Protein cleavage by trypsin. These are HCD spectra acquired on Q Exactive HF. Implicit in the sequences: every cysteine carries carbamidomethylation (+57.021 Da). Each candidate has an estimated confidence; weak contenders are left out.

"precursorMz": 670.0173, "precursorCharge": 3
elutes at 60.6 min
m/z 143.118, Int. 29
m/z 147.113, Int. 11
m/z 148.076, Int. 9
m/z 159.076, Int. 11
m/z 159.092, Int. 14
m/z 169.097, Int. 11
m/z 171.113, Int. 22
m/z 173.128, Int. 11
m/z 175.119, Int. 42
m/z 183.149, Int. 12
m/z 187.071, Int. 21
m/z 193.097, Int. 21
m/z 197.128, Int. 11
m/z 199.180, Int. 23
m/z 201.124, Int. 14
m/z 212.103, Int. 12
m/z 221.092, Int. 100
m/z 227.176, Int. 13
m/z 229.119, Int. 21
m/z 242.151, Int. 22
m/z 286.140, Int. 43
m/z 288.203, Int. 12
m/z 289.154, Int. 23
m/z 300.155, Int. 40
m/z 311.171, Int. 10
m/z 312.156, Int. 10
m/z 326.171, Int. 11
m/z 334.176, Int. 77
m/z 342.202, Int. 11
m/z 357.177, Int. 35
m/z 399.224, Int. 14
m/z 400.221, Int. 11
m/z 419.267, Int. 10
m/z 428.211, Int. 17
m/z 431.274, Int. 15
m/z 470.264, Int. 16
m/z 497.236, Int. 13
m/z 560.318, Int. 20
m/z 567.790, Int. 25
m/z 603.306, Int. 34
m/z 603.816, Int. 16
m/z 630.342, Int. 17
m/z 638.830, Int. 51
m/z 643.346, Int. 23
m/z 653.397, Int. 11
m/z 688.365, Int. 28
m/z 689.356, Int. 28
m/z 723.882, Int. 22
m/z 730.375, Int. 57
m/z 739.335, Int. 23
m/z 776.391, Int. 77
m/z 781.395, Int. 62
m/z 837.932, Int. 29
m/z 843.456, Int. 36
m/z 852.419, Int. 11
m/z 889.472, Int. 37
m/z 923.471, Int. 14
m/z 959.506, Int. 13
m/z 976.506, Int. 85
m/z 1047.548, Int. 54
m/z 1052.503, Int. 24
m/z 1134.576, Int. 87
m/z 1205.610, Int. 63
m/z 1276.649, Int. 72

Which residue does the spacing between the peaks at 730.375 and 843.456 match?
Observed 113.081, residue mass 113.084, matched to leucine or isoleucine (L/I).

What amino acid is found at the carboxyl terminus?
Arginine, written R.

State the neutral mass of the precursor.
M = (m/z − 1.00728) × 3 = 2007.030 Da.

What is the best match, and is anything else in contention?
* GHTGASIDIAEIISPEEIR (99%)

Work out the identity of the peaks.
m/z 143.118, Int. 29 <unassigned>
m/z 147.113, Int. 11 <unassigned>
m/z 148.076, Int. 9 <unassigned>
m/z 159.076, Int. 11 <unassigned>
m/z 159.092, Int. 14 <unassigned>
m/z 169.097, Int. 11 <unassigned>
m/z 171.113, Int. 22 <unassigned>
m/z 173.128, Int. 11 <unassigned>
m/z 175.119, Int. 42 <y1>
m/z 183.149, Int. 12 <unassigned>
m/z 187.071, Int. 21 <unassigned>
m/z 193.097, Int. 21 <unassigned>
m/z 197.128, Int. 11 <unassigned>
m/z 199.180, Int. 23 <unassigned>
m/z 201.124, Int. 14 <unassigned>
m/z 212.103, Int. 12 <unassigned>
m/z 221.092, Int. 100 <unassigned>
m/z 227.176, Int. 13 <unassigned>
m/z 229.119, Int. 21 <unassigned>
m/z 242.151, Int. 22 <unassigned>
m/z 286.140, Int. 43 <unassigned>
m/z 288.203, Int. 12 <y2>
m/z 289.154, Int. 23 <unassigned>
m/z 300.155, Int. 40 <unassigned>
m/z 311.171, Int. 10 <unassigned>
m/z 312.156, Int. 10 <unassigned>
m/z 326.171, Int. 11 <unassigned>
m/z 334.176, Int. 77 <unassigned>
m/z 342.202, Int. 11 <unassigned>
m/z 357.177, Int. 35 <y6-NH3 2+>
m/z 399.224, Int. 14 <unassigned>
m/z 400.221, Int. 11 <y3-NH3>
m/z 419.267, Int. 10 <unassigned>
m/z 428.211, Int. 17 <unassigned>
m/z 431.274, Int. 15 <unassigned>
m/z 470.264, Int. 16 <y8-NH3 2+>
m/z 497.236, Int. 13 <unassigned>
m/z 560.318, Int. 20 <unassigned>
m/z 567.790, Int. 25 <unassigned>
m/z 603.306, Int. 34 <unassigned>
m/z 603.816, Int. 16 <unassigned>
m/z 630.342, Int. 17 <unassigned>
m/z 638.830, Int. 51 <unassigned>
m/z 643.346, Int. 23 <y5>
m/z 653.397, Int. 11 <unassigned>
m/z 688.365, Int. 28 <unassigned>
m/z 689.356, Int. 28 <unassigned>
m/z 723.882, Int. 22 <unassigned>
m/z 730.375, Int. 57 <y6>
m/z 739.335, Int. 23 <b8>
m/z 776.391, Int. 77 <unassigned>
m/z 781.395, Int. 62 <unassigned>
m/z 837.932, Int. 29 <unassigned>
m/z 843.456, Int. 36 <y7>
m/z 852.419, Int. 11 <b9>
m/z 889.472, Int. 37 <unassigned>
m/z 923.471, Int. 14 <b10>
m/z 959.506, Int. 13 <unassigned>
m/z 976.506, Int. 85 <unassigned>
m/z 1047.548, Int. 54 <unassigned>
m/z 1052.503, Int. 24 <b11>
m/z 1134.576, Int. 87 <unassigned>
m/z 1205.610, Int. 63 <unassigned>
m/z 1276.649, Int. 72 <unassigned>